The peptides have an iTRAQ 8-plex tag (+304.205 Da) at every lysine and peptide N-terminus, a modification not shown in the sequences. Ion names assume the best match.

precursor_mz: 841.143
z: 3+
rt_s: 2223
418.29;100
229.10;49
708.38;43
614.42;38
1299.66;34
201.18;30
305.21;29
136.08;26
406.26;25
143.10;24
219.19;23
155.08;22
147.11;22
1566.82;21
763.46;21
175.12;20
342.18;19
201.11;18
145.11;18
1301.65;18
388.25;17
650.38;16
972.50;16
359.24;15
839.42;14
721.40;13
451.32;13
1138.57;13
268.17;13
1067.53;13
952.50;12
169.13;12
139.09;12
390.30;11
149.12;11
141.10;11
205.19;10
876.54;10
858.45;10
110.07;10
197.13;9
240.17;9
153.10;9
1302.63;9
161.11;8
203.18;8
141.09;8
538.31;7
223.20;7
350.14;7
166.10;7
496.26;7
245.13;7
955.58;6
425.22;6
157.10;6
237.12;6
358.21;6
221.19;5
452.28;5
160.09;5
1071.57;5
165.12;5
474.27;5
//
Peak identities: 175.12 [y1], 721.40 [y6], 858.45 [y7], 972.50 [y8], 1071.57 [y9], 1299.66 [y11], 1566.82 [y14], 418.29 [b1], 614.42 [b3], 955.58 [b6], 390.30 [a1], 268.17 [internal LPG], 342.18 [internal PML], 425.22 [internal PVPM], 496.26 [internal PMLPG], 538.31 [internal PVPML], 110.07 [imm H], 136.08 [imm Y], 305.21 [cleaved tag]
Shortlist:
1) IPVPMLPGLPMVNHGNYIVR 0.90
Mods: only the fixed ones | Bond coverage: 9 of 19 | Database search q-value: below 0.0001 | Observed mass: 2520.407 Da | Residues whose order the peaks leave open: P2-V3, P4-L6, P7-L9, P10-M11, G15-V19
Likely co-fragmented peptide: TPFLLSGTTYADLMPHDLAR (3+, m/z 841.77): 359.24 [y3], 474.27 [y4], 650.38 [b3], 708.38 [y6], 763.46 [b4], 839.42 [y7], 876.54 [b5], 952.50 [y8], 1067.53 [y9]

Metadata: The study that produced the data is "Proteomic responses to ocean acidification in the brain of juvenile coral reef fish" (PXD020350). The sample was obtained from Acanthochromis polyacanthus. Experimental condition: material: whole brain; time: juvenile, 5 weeks old; extract: protein, tryptic peptides, SCX fractionated; mixed channels: control and elevated CO2 (short-term, long-term, inter-generational) for sensitive and tolerant parental phenotypes. Protease for the digest: trypsin. Instrument for these spectra: Q Exactive HF.